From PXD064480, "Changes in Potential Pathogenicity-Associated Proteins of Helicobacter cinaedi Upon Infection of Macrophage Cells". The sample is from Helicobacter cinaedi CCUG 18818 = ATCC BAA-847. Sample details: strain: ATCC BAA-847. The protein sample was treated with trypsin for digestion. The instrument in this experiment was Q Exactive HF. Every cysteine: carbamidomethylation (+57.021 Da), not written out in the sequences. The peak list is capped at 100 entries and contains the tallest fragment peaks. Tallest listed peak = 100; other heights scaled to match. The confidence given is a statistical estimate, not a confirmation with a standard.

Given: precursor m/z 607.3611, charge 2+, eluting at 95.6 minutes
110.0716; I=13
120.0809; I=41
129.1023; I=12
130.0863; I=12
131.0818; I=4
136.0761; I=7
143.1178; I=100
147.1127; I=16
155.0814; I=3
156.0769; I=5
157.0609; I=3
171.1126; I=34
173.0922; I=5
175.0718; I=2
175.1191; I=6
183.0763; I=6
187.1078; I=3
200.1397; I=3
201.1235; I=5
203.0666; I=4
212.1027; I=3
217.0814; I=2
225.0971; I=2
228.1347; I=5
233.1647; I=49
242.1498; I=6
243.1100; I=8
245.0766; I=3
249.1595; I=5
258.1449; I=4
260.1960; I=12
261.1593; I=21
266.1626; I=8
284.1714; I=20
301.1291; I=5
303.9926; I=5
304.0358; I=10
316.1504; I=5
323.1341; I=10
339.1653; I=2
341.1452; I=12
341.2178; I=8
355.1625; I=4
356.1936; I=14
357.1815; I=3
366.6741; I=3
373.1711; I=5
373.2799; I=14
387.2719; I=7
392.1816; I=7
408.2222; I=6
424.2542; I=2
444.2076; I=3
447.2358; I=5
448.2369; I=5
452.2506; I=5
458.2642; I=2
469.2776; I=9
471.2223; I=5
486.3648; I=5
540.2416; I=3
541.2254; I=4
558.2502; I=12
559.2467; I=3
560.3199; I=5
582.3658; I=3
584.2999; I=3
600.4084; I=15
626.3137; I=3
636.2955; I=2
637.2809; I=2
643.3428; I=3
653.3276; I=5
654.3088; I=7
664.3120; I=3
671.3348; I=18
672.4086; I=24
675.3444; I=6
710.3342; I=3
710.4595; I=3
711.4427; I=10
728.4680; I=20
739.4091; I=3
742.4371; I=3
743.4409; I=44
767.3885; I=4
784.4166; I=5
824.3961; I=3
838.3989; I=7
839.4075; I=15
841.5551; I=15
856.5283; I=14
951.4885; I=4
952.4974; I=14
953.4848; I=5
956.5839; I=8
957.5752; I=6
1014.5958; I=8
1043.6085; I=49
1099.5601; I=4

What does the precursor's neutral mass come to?
Neutral mass = 2 × (m/z − 1.00728) = 1212.708 Da.

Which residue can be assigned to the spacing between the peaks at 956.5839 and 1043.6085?
gap=87.0246; residue=serine (S); residue mass=87.0320

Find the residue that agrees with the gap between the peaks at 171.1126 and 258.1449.
Observed difference: 87.0323. Matching residue: serine (S). Residue mass: 87.0320.

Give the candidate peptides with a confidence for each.
  AVSDIQNIILK (0.99)

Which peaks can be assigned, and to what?
147.1127 [y1+] | 260.1960 [y2+] | 373.2799 [y3+] | 486.3648 [y4+] | 600.4084 [y5+] | 728.4680 [y6+] | 841.5551 [y7+] | 956.5839 [y8+] | 1043.6085 [y9+] | 171.1126 [b2+] | 258.1449 [b3+] | 373.1711 [b4+] | 129.1023 [y1-H2O+] | 130.0863 [y1-NH3+] | 711.4427 [y6-NH3+] | 355.1625 [b4-H2O+] | 143.1178 [a2+] | 316.1504 [internal SDI] | 341.2178 [internal NII] | 356.1936 [internal IQN] | 444.2076 [internal SDIQ] | 469.2776 [internal IQNI] | 471.2223 [internal DIQN]
Probably mixed in: LFLYDLYHK/2 at m/z 606.33, with 261.1593 [b2+] | 284.1714 [y2+] | 447.2358 [y3+] | 560.3199 [y4+] | 675.3444 [y5+] | 951.4885 [y7+]